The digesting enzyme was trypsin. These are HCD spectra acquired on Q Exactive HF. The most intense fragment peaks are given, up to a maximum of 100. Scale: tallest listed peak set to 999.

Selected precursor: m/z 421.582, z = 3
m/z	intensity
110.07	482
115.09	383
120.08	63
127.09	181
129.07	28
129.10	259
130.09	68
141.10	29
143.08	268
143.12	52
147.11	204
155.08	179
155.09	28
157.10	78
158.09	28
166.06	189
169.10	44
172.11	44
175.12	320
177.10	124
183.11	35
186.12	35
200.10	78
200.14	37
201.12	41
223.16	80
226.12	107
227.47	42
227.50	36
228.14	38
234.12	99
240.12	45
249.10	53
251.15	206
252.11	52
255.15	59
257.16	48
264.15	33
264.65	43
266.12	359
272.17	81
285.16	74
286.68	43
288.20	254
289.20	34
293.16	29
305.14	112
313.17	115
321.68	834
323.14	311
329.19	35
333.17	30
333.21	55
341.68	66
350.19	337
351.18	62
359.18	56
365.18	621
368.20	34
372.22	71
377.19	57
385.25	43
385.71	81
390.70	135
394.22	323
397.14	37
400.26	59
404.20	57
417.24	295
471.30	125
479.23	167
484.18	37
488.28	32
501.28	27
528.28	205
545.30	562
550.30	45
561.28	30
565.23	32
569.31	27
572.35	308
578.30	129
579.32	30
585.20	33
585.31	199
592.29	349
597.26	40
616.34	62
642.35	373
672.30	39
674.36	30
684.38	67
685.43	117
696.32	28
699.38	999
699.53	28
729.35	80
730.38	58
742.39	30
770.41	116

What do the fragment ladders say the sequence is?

Since the precursor at m/z 421.582 has charge 3+, its neutral mass is 1261.724 Da.

y series, read from the C-terminus, starting from water plus a proton (19.018):
y1 175.12: +156.10 = R
y2 272.17: +97.05 = P
y3 400.26: +128.09 = K
y4 471.30: +71.04 = A
y5 572.35: +101.05 = T
y6 685.43: +113.08 = L/I
From the last y ion to the whole peptide (MH+): 577.30 = an unread stretch

For the b series, read from the N-terminus and start from a proton (1.007):
b2 252.11: +251.10 = a gap, perhaps H + N
b3 351.18: +99.07 = V
b4 479.23: +128.05 = Q
b5 578.30: +99.07 = V

The steps fix <gap 251.10>VQVLTAKPR, where a mass stands for residues that they leave open. Each L may be isoleucine.

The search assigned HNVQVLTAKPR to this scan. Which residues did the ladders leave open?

251.10 = HN (calculated 251.102)
Peptide mass: 1261.726 Da (calculated).

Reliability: near certain
Peaks accounted for:
  175.12 y(1)
  272.17 y(2)
  400.26 y(3)
  471.30 y(4)
  572.35 y(5)
  286.68 y(5)++
  685.43 y(6)
  252.11 b(2)
  351.18 b(3)
  479.23 b(4)
  240.12 b(4)++
  578.30 b(5)
  158.09 y(1)-NH3
  255.15 y(2)-NH3
  333.17 b(3)-H2O
  561.28 b(5)-NH3
  674.36 b(6)-NH3
  110.07 Imm-H